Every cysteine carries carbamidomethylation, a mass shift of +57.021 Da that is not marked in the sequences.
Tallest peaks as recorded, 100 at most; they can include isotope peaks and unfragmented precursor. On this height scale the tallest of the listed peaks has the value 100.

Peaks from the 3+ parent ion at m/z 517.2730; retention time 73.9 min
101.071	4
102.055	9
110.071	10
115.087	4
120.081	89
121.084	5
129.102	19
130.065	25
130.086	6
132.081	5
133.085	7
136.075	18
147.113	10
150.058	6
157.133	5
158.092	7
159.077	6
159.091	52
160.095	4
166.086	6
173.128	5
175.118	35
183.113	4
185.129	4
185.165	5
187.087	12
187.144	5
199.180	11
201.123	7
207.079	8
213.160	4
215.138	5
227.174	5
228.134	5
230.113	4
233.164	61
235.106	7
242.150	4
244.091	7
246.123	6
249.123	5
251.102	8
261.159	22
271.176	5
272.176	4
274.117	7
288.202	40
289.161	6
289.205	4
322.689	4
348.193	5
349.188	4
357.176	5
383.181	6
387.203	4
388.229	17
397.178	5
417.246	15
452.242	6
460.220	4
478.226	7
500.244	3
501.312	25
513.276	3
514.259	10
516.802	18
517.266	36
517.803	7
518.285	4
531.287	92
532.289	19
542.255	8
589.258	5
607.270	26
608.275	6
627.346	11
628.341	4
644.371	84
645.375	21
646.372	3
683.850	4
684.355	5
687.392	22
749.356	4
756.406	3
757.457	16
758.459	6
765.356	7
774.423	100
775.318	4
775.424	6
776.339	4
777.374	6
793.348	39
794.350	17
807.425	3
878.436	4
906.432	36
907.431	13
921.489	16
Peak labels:
y4: 531.29
y5: 644.37
W immonium: 159.09
y2: 288.20
b6: 793.35
b7: 906.43
p³⁺: 517.27
y1: 175.12
b5: 607.27
y5 13C: 645.38
y4 13C: 532.29
Y immonium: 136.08
b6 13C: 794.35
y6: 757.46
y3: 417.25
b7 13C: 907.43
int. LL-CO: 199.18
y5-NH3: 627.35
y4-NH3: 514.26
E immonium: 102.06
int. NE: 244.09
y1-NH3: 158.09
b4: 478.23
a6: 765.36
b5 13C: 608.28
y6 13C: 758.46
int. LNE: 357.18
b6²⁺: 397.18
int. LN: 228.13
int. LL: 227.17
b5-H2O: 589.26
y2-NH3: 271.18
b4-H2O: 460.22
y2 13C: 289.21
a7: 878.44
W immonium 13C: 160.10
y5²⁺: 322.69
b3: 349.19
y4-H2O: 513.28
Peptide: KGYEEWLLNEIR
Confidence in the match: firm
PTMs: none
Calculated mass: 1548.7936 Da
Backbone bonds with an ion: 9 of 11
Specificity: one end was not made by the enzyme

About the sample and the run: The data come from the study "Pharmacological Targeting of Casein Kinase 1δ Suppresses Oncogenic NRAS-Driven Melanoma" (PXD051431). Sampled organism(s): Homo sapiens. Experimental condition: material: cells; treatment: bait: FLAG-S-USP46; extract: tandem affinity purification (anti-FLAG then S-protein). Digestion: trypsin. Fragment spectra were generated by HCD and measured on Q Exactive.